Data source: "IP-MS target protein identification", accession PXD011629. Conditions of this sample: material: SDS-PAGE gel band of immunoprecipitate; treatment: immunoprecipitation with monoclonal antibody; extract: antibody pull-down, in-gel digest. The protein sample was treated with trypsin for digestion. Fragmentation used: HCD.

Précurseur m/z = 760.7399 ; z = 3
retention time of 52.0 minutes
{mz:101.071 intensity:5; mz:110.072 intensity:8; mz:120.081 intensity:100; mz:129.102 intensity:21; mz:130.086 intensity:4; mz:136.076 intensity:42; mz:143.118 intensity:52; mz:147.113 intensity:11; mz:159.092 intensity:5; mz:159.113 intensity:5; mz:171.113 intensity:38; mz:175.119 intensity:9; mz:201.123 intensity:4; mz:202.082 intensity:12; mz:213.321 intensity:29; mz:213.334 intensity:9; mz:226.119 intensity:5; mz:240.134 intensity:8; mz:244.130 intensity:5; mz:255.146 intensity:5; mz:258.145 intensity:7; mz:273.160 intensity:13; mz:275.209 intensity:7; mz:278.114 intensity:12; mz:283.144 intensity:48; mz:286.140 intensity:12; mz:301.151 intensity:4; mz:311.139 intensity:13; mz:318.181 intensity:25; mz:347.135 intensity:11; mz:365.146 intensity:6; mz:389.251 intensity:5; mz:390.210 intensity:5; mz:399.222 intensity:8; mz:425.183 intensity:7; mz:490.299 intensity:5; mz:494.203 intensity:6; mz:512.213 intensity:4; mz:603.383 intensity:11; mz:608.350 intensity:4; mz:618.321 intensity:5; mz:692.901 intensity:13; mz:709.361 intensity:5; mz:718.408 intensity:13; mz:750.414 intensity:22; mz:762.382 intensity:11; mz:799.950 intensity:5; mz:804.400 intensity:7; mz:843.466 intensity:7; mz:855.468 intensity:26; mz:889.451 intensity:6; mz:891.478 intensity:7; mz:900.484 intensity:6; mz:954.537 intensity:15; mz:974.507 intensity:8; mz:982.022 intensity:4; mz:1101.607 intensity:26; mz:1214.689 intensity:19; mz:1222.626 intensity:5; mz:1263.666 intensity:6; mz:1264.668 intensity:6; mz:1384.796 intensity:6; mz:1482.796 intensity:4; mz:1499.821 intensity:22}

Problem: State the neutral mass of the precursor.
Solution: 2279.198 Da, where the mass equals 3 times (m/z − 1.00728).

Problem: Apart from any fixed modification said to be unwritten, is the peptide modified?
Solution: Yes, it bears deamidation on N8.

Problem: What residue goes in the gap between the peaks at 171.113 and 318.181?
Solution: Here the gap is 147.068, a match for phenylalanine (F) with its residue mass of 147.068.

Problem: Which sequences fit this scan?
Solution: AVFYNSVN(deam)GIIFVHDLTNKK (99%)

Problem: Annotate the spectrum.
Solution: immonium F (120.081), a(2) (143.118), internal-FY-CO (283.144), immonium Y (136.076), b(2) (171.113), y(7) (855.468), y(9) (1101.607), b(3) (318.181), y(13) (1499.821), y(13)++ (750.414), y(1)-H2O (129.102), y(10) (1214.689), y(8) (954.537), y(12)++ (692.901), internal-FY (311.139), y(6) (718.408), internal-N(deam)GI (286.140), internal-NS (202.082), internal-YN (278.114), internal-YNS-H2O (347.135), y(1) (147.113), y(5) (603.383), immonium H (110.072), internal-N(deam)GII (399.222), y(16)-H2O++ (891.478), internal-FYN (425.183), y(2) (275.209), y(15)++ (843.466), internal-YNS (365.146), y(16)++ (900.484), y(12) (1384.796), y(4) (490.299), y(3) (389.251), y(14)++ (799.950), internal-NSV (301.151), y(17)++ (982.022), internal-FYNS (512.213), y(13)-NH3 (1482.796), y(1)-NH3 (130.086)

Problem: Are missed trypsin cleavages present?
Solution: Missed sites: 1, after K19.